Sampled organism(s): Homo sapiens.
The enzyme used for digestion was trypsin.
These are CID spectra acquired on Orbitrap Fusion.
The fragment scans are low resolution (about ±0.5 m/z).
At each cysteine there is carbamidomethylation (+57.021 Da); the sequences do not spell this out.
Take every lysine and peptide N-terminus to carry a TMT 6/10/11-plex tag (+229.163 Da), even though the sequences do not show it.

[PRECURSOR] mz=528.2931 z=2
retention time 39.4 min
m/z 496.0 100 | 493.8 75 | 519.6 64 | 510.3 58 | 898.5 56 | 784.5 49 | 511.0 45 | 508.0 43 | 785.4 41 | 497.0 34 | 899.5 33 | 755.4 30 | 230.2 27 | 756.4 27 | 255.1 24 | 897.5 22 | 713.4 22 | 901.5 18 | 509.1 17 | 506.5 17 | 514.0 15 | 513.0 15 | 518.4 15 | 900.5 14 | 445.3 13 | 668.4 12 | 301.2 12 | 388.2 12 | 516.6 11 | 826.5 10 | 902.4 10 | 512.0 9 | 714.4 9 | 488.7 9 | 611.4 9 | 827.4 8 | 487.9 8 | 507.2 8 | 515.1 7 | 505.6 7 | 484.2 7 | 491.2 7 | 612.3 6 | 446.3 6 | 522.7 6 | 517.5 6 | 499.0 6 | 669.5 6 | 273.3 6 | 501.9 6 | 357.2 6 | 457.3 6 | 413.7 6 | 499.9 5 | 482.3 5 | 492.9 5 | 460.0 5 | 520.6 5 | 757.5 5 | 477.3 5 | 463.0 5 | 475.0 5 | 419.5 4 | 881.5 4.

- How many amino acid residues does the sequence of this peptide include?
  A total of 10 residues.

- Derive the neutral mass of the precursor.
  The m/z less the proton mass (1.00728), all multiplied by 2, is 1054.572 Da.

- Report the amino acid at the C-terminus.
  Arginine (R).

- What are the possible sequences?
  ASGPGGGAPR
Posterior probability: 99%

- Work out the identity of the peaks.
  255.1 is y2-NH3, 273.3 is a1, 301.2 is b1, 388.2 is b2, 445.3 is b3, 457.3 is y5, 519.6 is p-H2O++, 611.4 is y7, 668.4 is y8, 669.5 is y8 isotope, 713.4 is b7, 714.4 is b7 isotope, 755.4 is y9, 784.5 is b8, 881.5 is b9

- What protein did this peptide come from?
  Cancer/testis antigen 1 (CTAG1A, P78358), residues 53 to 62.